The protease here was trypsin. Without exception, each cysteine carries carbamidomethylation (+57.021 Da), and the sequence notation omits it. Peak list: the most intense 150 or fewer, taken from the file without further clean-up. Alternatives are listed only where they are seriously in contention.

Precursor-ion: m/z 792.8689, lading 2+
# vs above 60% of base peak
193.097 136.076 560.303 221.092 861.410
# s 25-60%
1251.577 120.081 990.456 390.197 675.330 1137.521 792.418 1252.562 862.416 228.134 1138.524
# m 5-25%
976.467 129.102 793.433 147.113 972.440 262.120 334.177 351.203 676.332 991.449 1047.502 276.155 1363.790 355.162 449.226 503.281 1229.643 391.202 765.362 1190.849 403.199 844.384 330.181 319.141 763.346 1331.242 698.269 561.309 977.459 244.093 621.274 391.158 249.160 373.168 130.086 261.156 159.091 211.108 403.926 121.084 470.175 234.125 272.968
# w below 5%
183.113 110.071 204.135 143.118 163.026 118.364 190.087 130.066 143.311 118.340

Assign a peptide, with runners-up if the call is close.
  GYINFEWDGLNEK [very strong, 99%]

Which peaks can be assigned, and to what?
120.081 (imm. F); 121.084 (imm. F+i); 129.102 (y1-18); 130.086 (y1-17); 136.076 (imm. Y); 147.113 (y1); 159.091 (imm. W); 193.097 (a2); 221.092 (b2); 228.134 (int. IN); 234.125 (int. NF-28); 244.093 (int. NE); 262.120 (int. NF); 276.155 (y2); 334.177 (b3); 373.168 (y3-17); 390.197 (y3); 391.202 (y3+i); 503.281 (y4); 560.303 (y5); 561.309 (y5+i); 675.330 (y6); 676.332 (y6+i); 844.384 (y7-17); 861.410 (y7); 862.416 (y7+i); 972.440 (y8-18); 990.456 (y8); 1137.521 (y9); 1138.524 (y9+i); 1251.577 (y10)

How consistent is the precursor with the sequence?
The calculated m/z comes out at 792.8701, for an error of -1.5 ppm.

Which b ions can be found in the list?
b2 and b3.

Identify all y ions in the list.
y1, y2, y3, y4, y5, y6, y7, y8, y9 and y10.

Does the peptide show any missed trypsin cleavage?
None present.